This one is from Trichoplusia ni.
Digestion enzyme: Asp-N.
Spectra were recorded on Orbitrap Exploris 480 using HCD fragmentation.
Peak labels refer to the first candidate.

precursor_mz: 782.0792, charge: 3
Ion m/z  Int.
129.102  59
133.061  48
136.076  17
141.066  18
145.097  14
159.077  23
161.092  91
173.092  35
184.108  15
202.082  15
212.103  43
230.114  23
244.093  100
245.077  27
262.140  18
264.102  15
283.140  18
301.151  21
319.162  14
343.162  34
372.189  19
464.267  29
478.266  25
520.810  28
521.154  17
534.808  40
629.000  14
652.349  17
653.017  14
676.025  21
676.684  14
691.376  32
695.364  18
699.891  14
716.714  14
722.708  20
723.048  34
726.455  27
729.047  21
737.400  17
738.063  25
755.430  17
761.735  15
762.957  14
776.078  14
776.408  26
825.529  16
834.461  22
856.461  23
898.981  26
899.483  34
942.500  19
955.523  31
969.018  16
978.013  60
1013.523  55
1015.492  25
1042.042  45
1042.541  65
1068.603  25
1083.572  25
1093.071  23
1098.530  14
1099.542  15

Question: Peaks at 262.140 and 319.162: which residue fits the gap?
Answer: The gap equals 57.022 and corresponds to glycine (G), which has a residue mass of 57.021.

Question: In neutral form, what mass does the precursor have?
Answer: 2343.216 Da, the result of (m/z minus 1.00728) times 3.

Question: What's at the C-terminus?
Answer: Alanine (A).

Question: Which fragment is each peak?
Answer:
161.092,y2 +AA
262.140,y3 +T
319.162,y4 +G
244.093,b2 +DQ
343.162,b3 +V
856.461,b8
955.523,b9 +V
478.266,b9 2+
1068.603,b10 +I
534.808,b10 2+
691.376,b14 2+
755.430,b15 2+ +K
834.461,b17 2+ +SA
898.981,b18 2+ +E
942.500,b19 2+ +S
978.013,b20 2+ +A
1013.523,b21 2+ +A
1042.042,b22 2+ +G
301.151,y4-H2O
372.189,y5-H2O
969.018,b20-H2O 2+
1083.572,b23-H2O 2+
776.078,precursor-H2O 3+
776.408,precursor-NH3 3+
141.066,int(SA-H2O)
145.097,int(TA-CO)
159.077,int(SA)
173.092,int(TA)
212.103,int(SAA-H2O)
230.114,int(SAA)
899.483,b18 2+ isotope
1042.541,b22 2+ isotope

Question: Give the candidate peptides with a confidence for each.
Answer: DQVKKAGEVIGGAQKSAESAAGTAA 99%